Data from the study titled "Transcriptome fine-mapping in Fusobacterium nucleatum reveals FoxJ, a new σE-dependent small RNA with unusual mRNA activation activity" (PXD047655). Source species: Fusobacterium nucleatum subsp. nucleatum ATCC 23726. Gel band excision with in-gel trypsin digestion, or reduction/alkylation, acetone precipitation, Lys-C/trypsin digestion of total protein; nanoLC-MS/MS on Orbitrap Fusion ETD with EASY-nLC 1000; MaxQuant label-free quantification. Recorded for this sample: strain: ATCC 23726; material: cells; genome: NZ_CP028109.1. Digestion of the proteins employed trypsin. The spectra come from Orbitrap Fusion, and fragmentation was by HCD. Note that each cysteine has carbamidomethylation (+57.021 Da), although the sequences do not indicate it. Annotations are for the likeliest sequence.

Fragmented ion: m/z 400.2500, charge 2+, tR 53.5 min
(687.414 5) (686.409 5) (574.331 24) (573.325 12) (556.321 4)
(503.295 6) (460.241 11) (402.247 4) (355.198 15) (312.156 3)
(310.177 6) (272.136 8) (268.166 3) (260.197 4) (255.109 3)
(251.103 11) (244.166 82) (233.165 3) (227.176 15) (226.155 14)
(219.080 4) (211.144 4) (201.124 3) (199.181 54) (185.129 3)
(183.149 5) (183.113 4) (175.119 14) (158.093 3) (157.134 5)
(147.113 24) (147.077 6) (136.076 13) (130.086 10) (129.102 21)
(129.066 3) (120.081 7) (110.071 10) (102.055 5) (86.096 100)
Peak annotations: y1 = 147.113, y2 = 244.166, y4 = 460.241, y5 = 573.325, y6 = 686.409, b2 = 227.176, y1-18 = 129.102, y1-17 = 130.086, y2-18 = 226.155, y3-18 = 355.198, a2 = 199.181, internal IS-18 = 183.113, internal IS = 201.124, imm. L/I = 86.096, imm. E = 102.055
Suggested sequence: ILISEPK - 0.50; else IIISEPK - 0.50
Neutral mass: 798.485 Da